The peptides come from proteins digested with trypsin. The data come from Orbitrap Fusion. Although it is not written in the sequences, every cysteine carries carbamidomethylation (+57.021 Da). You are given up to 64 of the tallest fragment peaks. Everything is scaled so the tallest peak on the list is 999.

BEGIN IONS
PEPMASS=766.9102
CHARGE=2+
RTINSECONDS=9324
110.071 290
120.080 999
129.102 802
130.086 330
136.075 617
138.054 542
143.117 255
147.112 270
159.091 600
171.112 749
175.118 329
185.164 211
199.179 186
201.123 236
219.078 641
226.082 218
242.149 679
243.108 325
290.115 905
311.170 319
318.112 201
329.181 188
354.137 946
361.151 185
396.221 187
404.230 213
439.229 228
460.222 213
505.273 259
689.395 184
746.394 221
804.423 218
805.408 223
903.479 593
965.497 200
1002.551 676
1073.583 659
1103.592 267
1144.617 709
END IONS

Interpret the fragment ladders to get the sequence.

The uncharged mass of the precursor at m/z 766.9102 (2+) is 1531.806 Da.

y series | from C-terminus | start H2O + H+ (19.018):
y1 147.112: +128.094 = K
y3 404.230: +257.118 = perhaps A + W, or E + K, or E + Q (order unknown)
y4 505.273: +101.043 = T
y6 689.395: +184.122 = perhaps A + L/I (order unknown)
y7 804.423: +115.028 = D
y8 903.479: +99.056 = V
y9 1002.551: +99.072 = V
y10 1073.583: +71.032 = A
y11 1144.617: +71.034 = A
MH+ minus the last y ion: 388.20 = unidentified residues

b series, read from the N-terminus, beginning at a proton (1.007):
b2 171.112: +170.105 = perhaps A + V, or G + L/I (order unknown)
b3 242.149: +71.037 = A
b5 460.222: +218.073 = perhaps A + M(+15.99), or M + S (order unknown)

From b 242.149, y 1144.617 and the neutral mass: 147.05 = M(+15.99)

These steps get as far as {170.105}AM[+15.9949]AAVVD{184.122}T{257.118}K, leaving the gaps open.

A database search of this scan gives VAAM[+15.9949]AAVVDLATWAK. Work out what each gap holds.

170.105: VA, 170.106 by calculation
184.122: LA, 184.121 by calculation
257.118: WA, 257.116 by calculation
The peptide's calculated mass is 1531.807 Da.

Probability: 99%
Annotated peaks: 129.102 is y1-18, 130.086 is y1-17, 143.117 is a2, 147.112 is y1, 159.091 is Imm-W, 171.112 is b2, 201.123 is y2-17, 219.078 is internal AM[+15.9949], 242.149 is b3, 290.115 is internal AAM[+15.9949], 361.151 is internal AAM[+15.9949]A, 396.221 is b5-64, 404.230 is y3, 460.222 is b5, 505.273 is y4, 689.395 is y6, 804.423 is y7, 903.479 is y8, 1002.551 is y9, 1073.583 is y10, 1144.617 is y11